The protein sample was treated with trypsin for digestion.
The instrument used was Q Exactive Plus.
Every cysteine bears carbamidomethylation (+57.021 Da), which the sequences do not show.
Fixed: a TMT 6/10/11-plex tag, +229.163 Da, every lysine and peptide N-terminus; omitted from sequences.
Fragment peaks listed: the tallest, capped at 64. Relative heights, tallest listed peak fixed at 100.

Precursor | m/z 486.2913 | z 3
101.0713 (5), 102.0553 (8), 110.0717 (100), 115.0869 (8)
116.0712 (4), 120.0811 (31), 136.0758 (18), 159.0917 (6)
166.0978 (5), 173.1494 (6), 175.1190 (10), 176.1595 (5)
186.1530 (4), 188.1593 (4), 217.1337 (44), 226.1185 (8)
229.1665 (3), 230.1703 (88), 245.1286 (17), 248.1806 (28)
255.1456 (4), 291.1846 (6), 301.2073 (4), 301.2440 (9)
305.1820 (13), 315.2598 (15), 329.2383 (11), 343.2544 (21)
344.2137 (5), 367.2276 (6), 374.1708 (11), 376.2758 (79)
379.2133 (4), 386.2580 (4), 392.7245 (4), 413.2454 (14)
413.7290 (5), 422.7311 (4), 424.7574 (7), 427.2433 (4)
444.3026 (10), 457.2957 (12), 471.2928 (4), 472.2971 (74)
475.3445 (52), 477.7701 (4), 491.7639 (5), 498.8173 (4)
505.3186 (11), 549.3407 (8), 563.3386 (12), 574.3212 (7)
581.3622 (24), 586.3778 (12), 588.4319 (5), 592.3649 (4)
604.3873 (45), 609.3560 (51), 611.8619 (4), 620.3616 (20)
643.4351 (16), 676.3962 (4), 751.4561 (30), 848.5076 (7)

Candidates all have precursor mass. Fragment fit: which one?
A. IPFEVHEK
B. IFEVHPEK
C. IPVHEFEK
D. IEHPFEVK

Answer: D
The b and y ions that match come to 3 for A, 3 for B, 3 for C and 12 for D.

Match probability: 0.99
Ion assignments: 110.0717 imm. H, 230.1703 whole tag, 376.2758 y1, 472.2971 b2, 475.3445 y2, 609.3560 b3, 604.3873 y3, 217.1337 int. PF-CO, 120.0811 imm. F, 751.4561 y4, 581.3622 a3, 343.2544 b1, 245.1286 int. PF, 315.2598 a1, 305.1820 b3(2+), 586.3778 y3-H2O, 374.1708 int. PFE, 444.3026 a2, 102.0553 imm. E, 848.5076 y5, 424.7574 y5(2+), 367.2276 y4-H2O(2+), 491.7639 b6(2+), 427.2433 b5(2+)